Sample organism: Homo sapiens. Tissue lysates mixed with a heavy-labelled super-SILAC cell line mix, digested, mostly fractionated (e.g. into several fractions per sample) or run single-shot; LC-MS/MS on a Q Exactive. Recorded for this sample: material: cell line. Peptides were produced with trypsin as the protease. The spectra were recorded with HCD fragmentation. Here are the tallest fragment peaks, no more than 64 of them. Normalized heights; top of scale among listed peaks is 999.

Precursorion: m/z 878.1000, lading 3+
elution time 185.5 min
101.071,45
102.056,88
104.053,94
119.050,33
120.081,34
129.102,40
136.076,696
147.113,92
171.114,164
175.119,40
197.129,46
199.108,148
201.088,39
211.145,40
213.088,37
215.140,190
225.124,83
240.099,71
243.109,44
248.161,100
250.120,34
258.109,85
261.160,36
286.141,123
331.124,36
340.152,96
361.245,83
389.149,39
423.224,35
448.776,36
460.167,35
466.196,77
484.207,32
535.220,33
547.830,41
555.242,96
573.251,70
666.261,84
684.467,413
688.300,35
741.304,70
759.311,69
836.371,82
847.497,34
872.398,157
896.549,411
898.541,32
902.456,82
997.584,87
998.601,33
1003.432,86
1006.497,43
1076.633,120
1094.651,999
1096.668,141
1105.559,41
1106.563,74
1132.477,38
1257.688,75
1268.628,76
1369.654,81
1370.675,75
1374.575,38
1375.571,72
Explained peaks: 1094.65 is y10; 136.08 is immonium Y; 684.47 is y6; 896.55 is y8; 215.14 is a2; 171.11 is int GL; 872.40 is b9; 199.11 is int PT; 1076.63 is y10-H2O; 248.16 is y2; 340.15 is b3-H2O; 555.24 is b6-H2O; 104.05 is immonium M; 147.11 is y1; 102.06 is a1; 997.58 is y9; 1003.43 is b10; 258.11 is int EQ; 225.12 is b2-H2O; 361.25 is y3; 1257.69 is y11; 1375.57 is b13; 240.10 is int EQ-H2O; 741.30 is b8-H2O; 573.25 is b6; 759.31 is b8; 101.07 is immonium Q; 547.83 is y10 2+; 129.10 is y1-H2O; 211.15 is int PL; 201.09 is int AE; 389.15 is int MEQ; 1132.48 is b11; 213.09 is int PD; 448.78 is y8 2+; 331.12 is int DSGA; 423.22 is int PDPL; 484.21 is b5-H2O
Match: ELDSGAEGLMEQN[Deamidated]YPTPDPLLLTK, 45%; else ELDSGAEGLMEQ[Deamidated]NYPTPDPLLLTK, 30%; else ELDSGAEGLMEQNYPTPDPLLLTK at M+1, 20%